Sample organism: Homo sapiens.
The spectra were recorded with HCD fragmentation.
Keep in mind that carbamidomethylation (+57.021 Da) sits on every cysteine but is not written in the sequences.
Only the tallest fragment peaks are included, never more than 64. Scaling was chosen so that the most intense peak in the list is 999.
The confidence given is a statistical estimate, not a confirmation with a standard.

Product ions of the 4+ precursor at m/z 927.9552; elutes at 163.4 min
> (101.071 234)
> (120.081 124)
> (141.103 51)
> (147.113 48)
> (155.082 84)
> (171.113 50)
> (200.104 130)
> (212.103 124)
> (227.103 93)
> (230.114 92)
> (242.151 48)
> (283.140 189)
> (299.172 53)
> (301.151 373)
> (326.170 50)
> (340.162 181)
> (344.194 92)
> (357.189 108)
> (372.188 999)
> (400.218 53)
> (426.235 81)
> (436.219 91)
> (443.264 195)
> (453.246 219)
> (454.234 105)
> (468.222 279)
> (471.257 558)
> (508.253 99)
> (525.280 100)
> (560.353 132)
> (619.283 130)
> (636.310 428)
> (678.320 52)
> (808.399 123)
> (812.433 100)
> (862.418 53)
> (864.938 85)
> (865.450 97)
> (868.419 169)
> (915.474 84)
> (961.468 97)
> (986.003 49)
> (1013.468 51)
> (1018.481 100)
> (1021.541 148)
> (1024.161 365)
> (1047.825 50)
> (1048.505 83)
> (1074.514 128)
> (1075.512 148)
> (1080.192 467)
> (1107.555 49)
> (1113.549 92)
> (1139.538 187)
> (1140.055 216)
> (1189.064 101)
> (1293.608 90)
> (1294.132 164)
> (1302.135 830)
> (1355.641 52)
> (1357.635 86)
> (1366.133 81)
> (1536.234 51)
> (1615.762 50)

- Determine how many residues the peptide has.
  A total of 32 residues.

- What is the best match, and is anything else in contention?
    ATQAVPAPNQQPEVFCNQIFINNEWHDAVSRK (99%)

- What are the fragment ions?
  [(372.188, "b4"), (1302.135, "y21(2+)"), (471.257, "b5"), (1080.192, "y27(3+)"), (636.310, "PAPNQQ internal"), (301.151, "b3"), (1024.161, "y25(3+)"), (468.222, "PNQQ internal"), (101.071, "Q immonium"), (453.246, "b5-H2O"), (443.264, "a5"), (283.140, "b3-H2O"), (1139.538, "y18(2+)"), (340.162, "PNQ internal"), (868.419, "y21(3+)"), (560.353, "y5"), (200.104, "QA internal"), (212.103, "PN internal"), (120.081, "F immonium"), (808.399, "y13(2+)"), (454.234, "b5-NH3"), (1189.064, "y19(2+)"), (812.433, "y7"), (508.253, "PAPNQ internal"), (961.468, "b10-NH3"), (227.103, "PE internal"), (230.114, "TQ internal"), (344.194, "a4"), (1293.608, "y21-NH3(2+)"), (1357.635, "y22-NH3(2+)"), (864.938, "y14(2+)"), (155.082, "b2-H2O"), (1366.133, "y22(2+)"), (299.172, "QAV internal"), (400.218, "TQAV internal"), (1355.641, "y11"), (678.320, "y11(2+)"), (171.113, "AV internal"), (326.170, "PEV internal"), (1047.825, "y26(3+)"), (986.003, "y16(2+)"), (242.151, "QI internal"), (147.113, "y1")]